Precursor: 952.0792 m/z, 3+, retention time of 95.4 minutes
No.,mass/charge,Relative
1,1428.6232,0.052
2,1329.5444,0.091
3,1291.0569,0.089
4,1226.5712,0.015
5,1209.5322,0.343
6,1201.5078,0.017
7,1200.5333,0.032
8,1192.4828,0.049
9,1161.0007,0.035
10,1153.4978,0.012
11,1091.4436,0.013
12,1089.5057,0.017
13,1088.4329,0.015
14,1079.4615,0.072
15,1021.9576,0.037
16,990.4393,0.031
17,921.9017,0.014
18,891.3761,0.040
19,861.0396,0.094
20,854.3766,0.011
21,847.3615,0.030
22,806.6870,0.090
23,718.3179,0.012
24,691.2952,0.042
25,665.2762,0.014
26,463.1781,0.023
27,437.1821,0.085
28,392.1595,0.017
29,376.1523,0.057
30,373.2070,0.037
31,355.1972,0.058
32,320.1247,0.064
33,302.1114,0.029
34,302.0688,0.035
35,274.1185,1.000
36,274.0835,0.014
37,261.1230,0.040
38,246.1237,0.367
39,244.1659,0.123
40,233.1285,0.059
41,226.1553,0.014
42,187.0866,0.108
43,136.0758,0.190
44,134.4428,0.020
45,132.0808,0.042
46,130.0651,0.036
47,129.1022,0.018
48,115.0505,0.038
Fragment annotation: y1-H2O at 129.1022, imm Y at 136.0758, y2-H2O at 226.1553, int(YP-CO) at 233.1285, y2 at 244.1659, a2 at 246.1237, int(YP) at 261.1230, b2 at 274.1185, y3-H2O at 355.1972, y3 at 373.2070, int(PYD) at 376.1523, b3 at 437.1821, y11^2 at 665.2762, int(PYDSID) at 691.2952, y6 at 718.3179, y21^3 at 806.6870, y7 at 847.3615, y22^3 at 861.0396, y16^2 at 921.9017, y18^2 at 1021.9576, y19^2 at 1079.4615, y9 at 1091.4436, y20^2 at 1161.0007, y10 at 1192.4828, y21-H2O^2 at 1200.5333, y21^2 at 1209.5322, y22^2 at 1291.0569, y11 at 1329.5444, y12 at 1428.6232
Leading candidate: SWYPYDSIDEAVVHTEDEETDEPK
Probability: 0.99
Molecular formula: C125H176N28O49 | Precursor mass error: +0.6 ppm | Explained intensity: 84% | Bonds covered: 14 of 23 | Neutral mass: 2853.216 Da

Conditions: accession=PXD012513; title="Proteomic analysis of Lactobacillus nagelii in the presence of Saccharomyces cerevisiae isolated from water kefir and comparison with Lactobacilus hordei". Sample conditions: organism: Liquorilactobacillus hordei; strain: TMW 1.1822; material: whole culture cells; treatment: none (single culture); time: 10 hour; medium: water kefir medium. The protease used was trypsin. Instrument = Q Exactive HF; fragmentation = HCD.